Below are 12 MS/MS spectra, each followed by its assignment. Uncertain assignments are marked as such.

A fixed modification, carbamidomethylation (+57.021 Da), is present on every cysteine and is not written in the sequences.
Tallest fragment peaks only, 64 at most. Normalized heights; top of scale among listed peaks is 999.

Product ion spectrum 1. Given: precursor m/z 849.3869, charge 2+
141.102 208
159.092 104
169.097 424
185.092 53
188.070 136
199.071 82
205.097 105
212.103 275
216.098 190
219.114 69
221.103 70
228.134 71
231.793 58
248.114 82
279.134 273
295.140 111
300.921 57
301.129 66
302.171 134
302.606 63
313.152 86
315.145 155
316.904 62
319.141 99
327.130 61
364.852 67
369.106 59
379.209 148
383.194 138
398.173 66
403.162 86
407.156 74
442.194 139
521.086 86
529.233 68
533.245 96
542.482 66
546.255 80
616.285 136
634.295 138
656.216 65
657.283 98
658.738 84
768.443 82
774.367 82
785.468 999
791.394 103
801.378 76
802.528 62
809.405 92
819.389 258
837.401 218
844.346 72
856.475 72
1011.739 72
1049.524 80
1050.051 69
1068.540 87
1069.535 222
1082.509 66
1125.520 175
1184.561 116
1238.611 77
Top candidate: unidentified

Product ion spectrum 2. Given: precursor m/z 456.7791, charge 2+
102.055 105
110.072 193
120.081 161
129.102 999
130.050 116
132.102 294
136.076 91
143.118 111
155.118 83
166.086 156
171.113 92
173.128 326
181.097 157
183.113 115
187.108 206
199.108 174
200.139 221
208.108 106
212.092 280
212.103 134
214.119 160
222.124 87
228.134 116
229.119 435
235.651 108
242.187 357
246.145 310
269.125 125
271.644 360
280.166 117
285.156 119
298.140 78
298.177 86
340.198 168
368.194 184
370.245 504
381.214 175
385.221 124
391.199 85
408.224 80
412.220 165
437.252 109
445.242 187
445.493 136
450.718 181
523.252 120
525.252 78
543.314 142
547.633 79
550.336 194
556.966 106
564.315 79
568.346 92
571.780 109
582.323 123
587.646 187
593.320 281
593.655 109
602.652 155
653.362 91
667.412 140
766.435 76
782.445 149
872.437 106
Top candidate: LKQPTVNL
Probability: 0.85
Modifications: none
Calculated mass: 911.5440 Da
Error: -0.4 ppm
Order not fixed by the main ion series: L1-K2, P4-T5
Identified fragments:
102.055 105 unassigned
110.072 193 unassigned
120.081 161 unassigned
129.102 999 unassigned
130.050 116 unassigned
132.102 294 y1
136.076 91 unassigned
143.118 111 unassigned
155.118 83 unassigned
166.086 156 unassigned
171.113 92 unassigned
173.128 326 unassigned
181.097 157 unassigned
183.113 115 unassigned
187.108 206 unassigned
199.108 174 unassigned
200.139 221 unassigned
208.108 106 unassigned
212.092 280 unassigned
212.103 134 unassigned
214.119 160 unassigned
222.124 87 unassigned
228.134 116 y2-H2O
229.119 435 y2-NH3
235.651 108 unassigned
242.187 357 b2
246.145 310 y2
269.125 125 unassigned
271.644 360 unassigned
280.166 117 PTV-H2O internal
285.156 119 unassigned
298.140 78 unassigned
298.177 86 PTV internal
340.198 168 unassigned
368.194 184 unassigned
370.245 504 b3
381.214 175 unassigned
385.221 124 unassigned
391.199 85 unassigned
408.224 80 unassigned
412.220 165 PTVN internal
437.252 109 unassigned
445.242 187 unassigned
445.493 136 unassigned
450.718 181 unassigned
523.252 120 unassigned
525.252 78 unassigned
543.314 142 y5
547.633 79 unassigned
550.336 194 b5-H2O
556.966 106 unassigned
564.315 79 unassigned
568.346 92 b5
571.780 109 unassigned
582.323 123 unassigned
587.646 187 unassigned
593.320 281 unassigned
593.655 109 unassigned
602.652 155 unassigned
653.362 91 y6-H2O
667.412 140 b6
766.435 76 unassigned
782.445 149 y7-NH3
872.437 106 unassigned

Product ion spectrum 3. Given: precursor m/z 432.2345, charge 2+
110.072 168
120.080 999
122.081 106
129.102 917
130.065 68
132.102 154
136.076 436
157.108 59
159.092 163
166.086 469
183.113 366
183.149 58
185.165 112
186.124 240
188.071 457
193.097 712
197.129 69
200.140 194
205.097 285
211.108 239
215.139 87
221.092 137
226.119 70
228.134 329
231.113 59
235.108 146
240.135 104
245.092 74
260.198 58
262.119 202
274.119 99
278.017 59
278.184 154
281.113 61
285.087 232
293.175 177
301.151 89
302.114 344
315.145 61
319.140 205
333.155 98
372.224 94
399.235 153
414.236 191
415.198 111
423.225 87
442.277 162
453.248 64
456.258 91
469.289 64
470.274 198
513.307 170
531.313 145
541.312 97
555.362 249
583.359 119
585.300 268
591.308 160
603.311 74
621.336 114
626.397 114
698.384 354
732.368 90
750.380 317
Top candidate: IERALDF
Probability: 0.95
Modifications: none
Calculated mass: 862.4549 Da
Error: -0.5 ppm
Order not fixed by the main ion series: none
Identified fragments:
110.072 168 unassigned
120.080 999 immonium F
122.081 106 unassigned
129.102 917 unassigned
130.065 68 unassigned
132.102 154 unassigned
136.076 436 unassigned
157.108 59 unassigned
159.092 163 unassigned
166.086 469 y1
183.113 366 unassigned
183.149 58 unassigned
185.165 112 unassigned
186.124 240 unassigned
188.071 457 unassigned
193.097 712 unassigned
197.129 69 unassigned
200.140 194 unassigned
205.097 285 unassigned
211.108 239 unassigned
215.139 87 a2
221.092 137 unassigned
226.119 70 unassigned
228.134 329 unassigned
231.113 59 unassigned
235.108 146 unassigned
240.135 104 unassigned
245.092 74 unassigned
260.198 58 unassigned
262.119 202 unassigned
274.119 99 unassigned
278.017 59 unassigned
278.184 154 unassigned
281.113 61 y2
285.087 232 unassigned
293.175 177 unassigned
301.151 89 unassigned
302.114 344 unassigned
315.145 61 unassigned
319.140 205 unassigned
333.155 98 unassigned
372.224 94 unassigned
399.235 153 b3
414.236 191 unassigned
415.198 111 unassigned
423.225 87 unassigned
442.277 162 a4
453.248 64 b4-NH3
456.258 91 RALD internal
469.289 64 unassigned
470.274 198 b4
513.307 170 unassigned
531.313 145 unassigned
541.312 97 unassigned
555.362 249 a5
583.359 119 b5
585.300 268 unassigned
591.308 160 unassigned
603.311 74 unassigned
621.336 114 y5
626.397 114 unassigned
698.384 354 b6
732.368 90 y6-H2O
750.380 317 y6

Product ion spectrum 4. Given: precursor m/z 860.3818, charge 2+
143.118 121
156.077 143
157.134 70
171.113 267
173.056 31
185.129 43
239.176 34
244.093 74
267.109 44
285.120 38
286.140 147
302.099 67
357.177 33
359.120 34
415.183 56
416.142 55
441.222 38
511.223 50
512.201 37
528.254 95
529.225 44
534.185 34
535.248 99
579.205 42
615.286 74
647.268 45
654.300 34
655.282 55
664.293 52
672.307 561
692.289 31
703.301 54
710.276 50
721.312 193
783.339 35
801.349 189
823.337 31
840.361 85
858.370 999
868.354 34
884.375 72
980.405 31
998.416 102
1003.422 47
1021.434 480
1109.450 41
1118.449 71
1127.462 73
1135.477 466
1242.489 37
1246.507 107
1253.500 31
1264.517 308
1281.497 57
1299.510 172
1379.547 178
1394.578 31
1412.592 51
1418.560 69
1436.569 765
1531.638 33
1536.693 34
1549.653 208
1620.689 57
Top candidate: none found

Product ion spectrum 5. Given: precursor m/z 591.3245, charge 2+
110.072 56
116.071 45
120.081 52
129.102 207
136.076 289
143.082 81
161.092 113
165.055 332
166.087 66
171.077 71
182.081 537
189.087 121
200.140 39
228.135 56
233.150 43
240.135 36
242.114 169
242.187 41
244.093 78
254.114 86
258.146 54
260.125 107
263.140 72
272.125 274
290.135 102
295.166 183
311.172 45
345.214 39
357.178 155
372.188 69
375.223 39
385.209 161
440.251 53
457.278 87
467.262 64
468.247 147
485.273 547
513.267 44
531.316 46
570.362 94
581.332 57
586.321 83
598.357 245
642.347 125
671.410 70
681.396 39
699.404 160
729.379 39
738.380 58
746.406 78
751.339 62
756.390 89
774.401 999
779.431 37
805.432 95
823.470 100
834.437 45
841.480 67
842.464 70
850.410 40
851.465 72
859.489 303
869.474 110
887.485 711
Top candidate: STTIKENIIY
Probability: 0.99
Modifications: none
Calculated mass: 1180.6340 Da
Error: +0.4 ppm
Order not fixed by the main ion series: S1-T2, E6-N7
Identified fragments:
110.072 56 unassigned
116.071 45 unassigned
120.081 52 unassigned
129.102 207 unassigned
136.076 289 immonium Y
143.082 81 unassigned
161.092 113 a2
165.055 332 unassigned
166.087 66 unassigned
171.077 71 b2-H2O
182.081 537 y1
189.087 121 b2
200.140 39 NI-CO internal
228.135 56 NI internal
233.150 43 unassigned
240.135 36 KE-H2O internal
242.114 169 unassigned
242.187 41 IK internal
244.093 78 EN internal
254.114 86 unassigned
258.146 54 KE internal
260.125 107 unassigned
263.140 72 unassigned
272.125 274 b3-H2O
290.135 102 b3
295.166 183 y2
311.172 45 unassigned
345.214 39 unassigned
357.178 155 ENI internal
372.188 69 KEN internal
375.223 39 unassigned
385.209 161 b4-H2O
440.251 53 unassigned
457.278 87 unassigned
467.262 64 unassigned
468.247 147 unassigned
485.273 547 IKEN internal
513.267 44 unassigned
531.316 46 b5
570.362 94 unassigned
581.332 57 unassigned
586.321 83 unassigned
598.357 245 unassigned
642.347 125 b6-H2O
671.410 70 unassigned
681.396 39 unassigned
699.404 160 unassigned
729.379 39 unassigned
738.380 58 unassigned
746.406 78 a7
751.339 62 unassigned
756.390 89 b7-H2O
774.401 999 b7
779.431 37 y6
805.432 95 unassigned
823.470 100 unassigned
834.437 45 unassigned
841.480 67 unassigned
842.464 70 unassigned
850.410 40 unassigned
851.465 72 unassigned
859.489 303 a8
869.474 110 b8-H2O
887.485 711 b8

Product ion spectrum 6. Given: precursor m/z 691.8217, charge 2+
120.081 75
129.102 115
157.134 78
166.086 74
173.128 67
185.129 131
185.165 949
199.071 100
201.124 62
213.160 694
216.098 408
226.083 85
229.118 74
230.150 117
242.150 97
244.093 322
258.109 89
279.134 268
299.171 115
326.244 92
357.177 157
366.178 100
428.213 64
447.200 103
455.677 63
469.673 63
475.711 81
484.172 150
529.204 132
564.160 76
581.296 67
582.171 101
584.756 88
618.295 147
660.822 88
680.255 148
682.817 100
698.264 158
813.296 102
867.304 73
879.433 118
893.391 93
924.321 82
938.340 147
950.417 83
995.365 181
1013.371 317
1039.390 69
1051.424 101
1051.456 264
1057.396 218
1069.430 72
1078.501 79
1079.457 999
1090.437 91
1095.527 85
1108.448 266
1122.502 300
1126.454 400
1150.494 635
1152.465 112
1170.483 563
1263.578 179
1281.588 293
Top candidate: no peptide assigned

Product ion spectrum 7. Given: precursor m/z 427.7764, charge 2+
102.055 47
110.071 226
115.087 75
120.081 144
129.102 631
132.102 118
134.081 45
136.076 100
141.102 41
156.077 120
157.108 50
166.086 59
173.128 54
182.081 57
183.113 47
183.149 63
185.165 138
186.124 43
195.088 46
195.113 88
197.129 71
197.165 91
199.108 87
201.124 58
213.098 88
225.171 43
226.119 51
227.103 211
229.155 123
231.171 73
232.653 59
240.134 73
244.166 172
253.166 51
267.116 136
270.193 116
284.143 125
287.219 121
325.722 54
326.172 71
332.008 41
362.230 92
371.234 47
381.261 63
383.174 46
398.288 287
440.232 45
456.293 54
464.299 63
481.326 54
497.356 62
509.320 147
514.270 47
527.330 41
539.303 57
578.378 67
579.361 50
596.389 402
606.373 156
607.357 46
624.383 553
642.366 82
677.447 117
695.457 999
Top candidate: RLKPEVL
Probability: 0.60
Identified fragments:
102.055 47 immonium E
110.071 226 unassigned
115.087 75 unassigned
120.081 144 unassigned
129.102 631 unassigned
132.102 118 y1
134.081 45 unassigned
136.076 100 unassigned
141.102 41 unassigned
156.077 120 unassigned
157.108 50 unassigned
166.086 59 unassigned
173.128 54 unassigned
182.081 57 unassigned
183.113 47 unassigned
183.149 63 unassigned
185.165 138 unassigned
186.124 43 unassigned
195.088 46 unassigned
195.113 88 unassigned
197.129 71 unassigned
197.165 91 unassigned
199.108 87 unassigned
201.124 58 unassigned
213.098 88 unassigned
225.171 43 unassigned
226.119 51 unassigned
227.103 211 unassigned
229.155 123 unassigned
231.171 73 y2
232.653 59 unassigned
240.134 73 unassigned
244.166 172 unassigned
253.166 51 b2-NH3
267.116 136 unassigned
270.193 116 b2
284.143 125 unassigned
287.219 121 unassigned
325.722 54 unassigned
326.172 71 PEV internal
332.008 41 unassigned
362.230 92 b6(2+)
371.234 47 unassigned
381.261 63 b3-NH3
383.174 46 unassigned
398.288 287 b3
440.232 45 unassigned
456.293 54 unassigned
464.299 63 unassigned
481.326 54 unassigned
497.356 62 unassigned
509.320 147 unassigned
514.270 47 unassigned
527.330 41 unassigned
539.303 57 unassigned
578.378 67 unassigned
579.361 50 unassigned
596.389 402 a5
606.373 156 b5-H2O
607.357 46 b5-NH3
624.383 553 b5
642.366 82 unassigned
677.447 117 unassigned
695.457 999 unassigned

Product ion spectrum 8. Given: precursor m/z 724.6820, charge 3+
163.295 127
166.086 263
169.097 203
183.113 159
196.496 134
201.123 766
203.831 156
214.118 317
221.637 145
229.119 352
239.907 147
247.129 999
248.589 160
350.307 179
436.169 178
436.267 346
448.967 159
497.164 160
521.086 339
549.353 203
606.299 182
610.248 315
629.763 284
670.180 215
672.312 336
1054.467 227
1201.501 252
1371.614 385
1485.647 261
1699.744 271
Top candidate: KHAVICDDDM[Oxidation]GLNVDLIDL
Probability: 0.99
Modifications: oxidation on M10
Calculated mass: 2171.0239 Da
Error: +0.1 ppm
Order not fixed by the main ion series: K1-V4, C6-D9, V14-D15, D18-L19
Identified fragments:
163.295 127 unassigned
166.086 263 unassigned
169.097 203 unassigned
183.113 159 unassigned
196.496 134 unassigned
201.123 766 unassigned
203.831 156 unassigned
214.118 317 NV internal
221.637 145 unassigned
229.119 352 y2-H2O
239.907 147 unassigned
247.129 999 y2
248.589 160 unassigned
350.307 179 unassigned
436.169 178 unassigned
436.267 346 b4
448.967 159 unassigned
497.164 160 unassigned
521.086 339 unassigned
549.353 203 b5
606.299 182 unassigned
610.248 315 unassigned
629.763 284 b11(2+)
670.180 215 unassigned
672.312 336 unassigned
1054.467 227 b9
1201.501 252 b10
1371.614 385 b12
1485.647 261 b13
1699.744 271 b15

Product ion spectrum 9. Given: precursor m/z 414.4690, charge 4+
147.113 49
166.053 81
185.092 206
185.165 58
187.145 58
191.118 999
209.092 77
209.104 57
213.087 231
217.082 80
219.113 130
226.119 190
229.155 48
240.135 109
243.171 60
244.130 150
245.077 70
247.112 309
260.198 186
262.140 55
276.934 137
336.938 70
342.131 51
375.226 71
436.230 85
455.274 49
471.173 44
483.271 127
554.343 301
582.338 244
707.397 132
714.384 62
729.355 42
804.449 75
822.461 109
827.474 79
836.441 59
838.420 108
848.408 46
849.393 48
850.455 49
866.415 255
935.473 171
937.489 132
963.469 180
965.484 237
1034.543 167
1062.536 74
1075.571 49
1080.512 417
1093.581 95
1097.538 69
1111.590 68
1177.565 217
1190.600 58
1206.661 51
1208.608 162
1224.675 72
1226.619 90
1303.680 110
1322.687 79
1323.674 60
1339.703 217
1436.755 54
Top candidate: AFPDEEKRAHVDKL
Probability: 0.90
Modifications: none
Calculated mass: 1653.8475 Da
Error: -0.3 ppm
Order not fixed by the main ion series: A1-F2, E5-V11, K13-L14
Identified fragments:
147.113 49 unassigned
166.053 81 unassigned
185.092 206 unassigned
185.165 58 unassigned
187.145 58 unassigned
191.118 999 a2
209.092 77 unassigned
209.104 57 unassigned
213.087 231 unassigned
217.082 80 unassigned
219.113 130 b2
226.119 190 unassigned
229.155 48 unassigned
240.135 109 unassigned
243.171 60 y2-NH3
244.130 150 unassigned
245.077 70 unassigned
247.112 309 unassigned
260.198 186 y2
262.140 55 unassigned
276.934 137 unassigned
336.938 70 unassigned
342.131 51 PDE internal
375.226 71 y3
436.230 85 unassigned
455.274 49 unassigned
471.173 44 PDEE internal
483.271 127 unassigned
554.343 301 unassigned
582.338 244 unassigned
707.397 132 unassigned
714.384 62 unassigned
729.355 42 unassigned
804.449 75 unassigned
822.461 109 unassigned
827.474 79 unassigned
836.441 59 unassigned
838.420 108 unassigned
848.408 46 unassigned
849.393 48 unassigned
850.455 49 unassigned
866.415 255 unassigned
935.473 171 unassigned
937.489 132 unassigned
963.469 180 unassigned
965.484 237 unassigned
1034.543 167 unassigned
1062.536 74 unassigned
1075.571 49 unassigned
1080.512 417 unassigned
1093.581 95 unassigned
1097.538 69 unassigned
1111.590 68 unassigned
1177.565 217 unassigned
1190.600 58 unassigned
1206.661 51 y10-H2O
1208.608 162 unassigned
1224.675 72 y10
1226.619 90 unassigned
1303.680 110 unassigned
1322.687 79 y11-NH3
1323.674 60 unassigned
1339.703 217 y11
1436.755 54 y12

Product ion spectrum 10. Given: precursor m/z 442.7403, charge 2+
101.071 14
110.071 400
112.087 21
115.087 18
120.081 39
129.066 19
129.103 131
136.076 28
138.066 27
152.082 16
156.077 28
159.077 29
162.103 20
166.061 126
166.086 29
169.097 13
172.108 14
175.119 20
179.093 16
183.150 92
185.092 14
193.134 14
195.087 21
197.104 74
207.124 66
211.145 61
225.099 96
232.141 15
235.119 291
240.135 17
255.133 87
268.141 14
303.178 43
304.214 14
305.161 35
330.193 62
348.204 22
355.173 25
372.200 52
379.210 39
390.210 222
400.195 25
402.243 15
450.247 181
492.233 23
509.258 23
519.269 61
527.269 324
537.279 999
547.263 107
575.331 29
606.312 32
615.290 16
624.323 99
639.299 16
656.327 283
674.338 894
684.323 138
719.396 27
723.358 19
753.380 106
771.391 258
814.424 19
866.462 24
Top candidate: LPHSAGRF
Probability: 0.98
Modifications: none
Calculated mass: 883.4664 Da
Error: -0.4 ppm
Order not fixed by the main ion series: G6-R7
Identified fragments:
101.071 14 AG-CO internal
110.071 400 immonium H
112.087 21 immonium R-NH3
115.087 18 unassigned
120.081 39 immonium F
129.066 19 AG internal
129.103 131 unassigned
136.076 28 unassigned
138.066 27 unassigned
152.082 16 unassigned
156.077 28 unassigned
159.077 29 SA internal
162.103 20 unassigned
166.061 126 unassigned
166.086 29 y1
169.097 13 unassigned
172.108 14 unassigned
175.119 20 unassigned
179.093 16 unassigned
183.150 92 a2
185.092 14 unassigned
193.134 14 b2-H2O
195.087 21 unassigned
197.104 74 HS-CO internal
207.124 66 PH-CO internal
211.145 61 b2
225.099 96 HS internal
232.141 15 unassigned
235.119 291 PH internal
240.135 17 unassigned
255.133 87 unassigned
268.141 14 unassigned
303.178 43 unassigned
304.214 14 unassigned
305.161 35 y2-NH3
330.193 62 b3-H2O
348.204 22 b3
355.173 25 unassigned
372.200 52 SAGR internal
379.210 39 y3
390.210 222 unassigned
400.195 25 unassigned
402.243 15 unassigned
450.247 181 y4
492.233 23 unassigned
509.258 23 unassigned
519.269 61 y5-H2O
527.269 324 unassigned
537.279 999 y5
547.263 107 unassigned
575.331 29 unassigned
606.312 32 PHSAGR internal
615.290 16 unassigned
624.323 99 unassigned
639.299 16 unassigned
656.327 283 y6-H2O
674.338 894 y6
684.323 138 unassigned
719.396 27 b7
723.358 19 unassigned
753.380 106 y7-H2O
771.391 258 y7
814.424 19 unassigned
866.462 24 unassigned

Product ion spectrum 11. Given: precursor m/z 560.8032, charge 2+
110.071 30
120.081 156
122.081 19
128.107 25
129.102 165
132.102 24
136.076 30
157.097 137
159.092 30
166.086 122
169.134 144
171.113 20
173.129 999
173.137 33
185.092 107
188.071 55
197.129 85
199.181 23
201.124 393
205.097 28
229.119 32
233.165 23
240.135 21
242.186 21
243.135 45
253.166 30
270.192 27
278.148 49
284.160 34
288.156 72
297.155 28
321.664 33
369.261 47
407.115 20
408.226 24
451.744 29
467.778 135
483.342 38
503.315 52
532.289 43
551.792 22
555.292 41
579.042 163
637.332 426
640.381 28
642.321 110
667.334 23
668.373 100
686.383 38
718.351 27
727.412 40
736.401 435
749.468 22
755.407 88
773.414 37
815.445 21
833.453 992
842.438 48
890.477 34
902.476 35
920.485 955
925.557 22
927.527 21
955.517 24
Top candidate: SISPVSRDLF
Probability: 0.98
Modifications: none
Calculated mass: 1119.5924 Da
Error: -0.5 ppm
Order not fixed by the main ion series: S1-I2, S6-R7
Identified fragments:
110.071 30 unassigned
120.081 156 immonium F
122.081 19 unassigned
128.107 25 unassigned
129.102 165 unassigned
132.102 24 unassigned
136.076 30 unassigned
157.097 137 SP-CO internal
159.092 30 unassigned
166.086 122 y1
169.134 144 PV-CO internal
171.113 20 unassigned
173.129 999 a2
173.137 33 unassigned
185.092 107 SP internal
188.071 55 unassigned
197.129 85 PV internal
199.181 23 unassigned
201.124 393 b2
205.097 28 unassigned
229.119 32 DL internal
233.165 23 unassigned
240.135 21 unassigned
242.186 21 unassigned
243.135 45 unassigned
253.166 30 unassigned
270.192 27 unassigned
278.148 49 unassigned
284.160 34 SPV internal
288.156 72 b3
297.155 28 unassigned
321.664 33 unassigned
369.261 47 unassigned
407.115 20 unassigned
408.226 24 y7-H2O(2+)
451.744 29 y8-H2O(2+)
467.778 135 unassigned
483.342 38 unassigned
503.315 52 unassigned
532.289 43 y4-H2O
551.792 22 unassigned
555.292 41 PVSRD internal
579.042 163 unassigned
637.332 426 y5
640.381 28 unassigned
642.321 110 unassigned
667.334 23 unassigned
668.373 100 PVSRDL internal
686.383 38 unassigned
718.351 27 unassigned
727.412 40 b7
736.401 435 y6
749.468 22 unassigned
755.407 88 unassigned
773.414 37 unassigned
815.445 21 y7-H2O
833.453 992 y7
842.438 48 b8
890.477 34 unassigned
902.476 35 y8-H2O
920.485 955 y8
925.557 22 unassigned
927.527 21 a9
955.517 24 b9

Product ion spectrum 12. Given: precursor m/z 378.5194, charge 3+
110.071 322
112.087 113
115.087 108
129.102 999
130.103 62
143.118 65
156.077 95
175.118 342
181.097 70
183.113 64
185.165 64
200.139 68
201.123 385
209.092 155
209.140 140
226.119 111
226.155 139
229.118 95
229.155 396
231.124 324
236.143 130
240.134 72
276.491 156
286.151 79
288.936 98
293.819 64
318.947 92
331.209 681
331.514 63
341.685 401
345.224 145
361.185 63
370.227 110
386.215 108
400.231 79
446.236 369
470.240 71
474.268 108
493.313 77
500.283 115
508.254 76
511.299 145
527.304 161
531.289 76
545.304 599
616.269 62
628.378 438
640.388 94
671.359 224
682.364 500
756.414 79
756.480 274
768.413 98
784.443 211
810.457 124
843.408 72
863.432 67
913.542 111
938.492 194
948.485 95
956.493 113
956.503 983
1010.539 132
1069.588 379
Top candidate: not identified

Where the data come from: The sample was sourced from Caenorhabditis elegans. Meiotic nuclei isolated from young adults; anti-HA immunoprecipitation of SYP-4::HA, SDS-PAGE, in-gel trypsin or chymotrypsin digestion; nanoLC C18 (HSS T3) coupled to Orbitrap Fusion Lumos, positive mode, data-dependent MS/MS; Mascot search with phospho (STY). Proteins were subjected to digestion with chymotrypsin.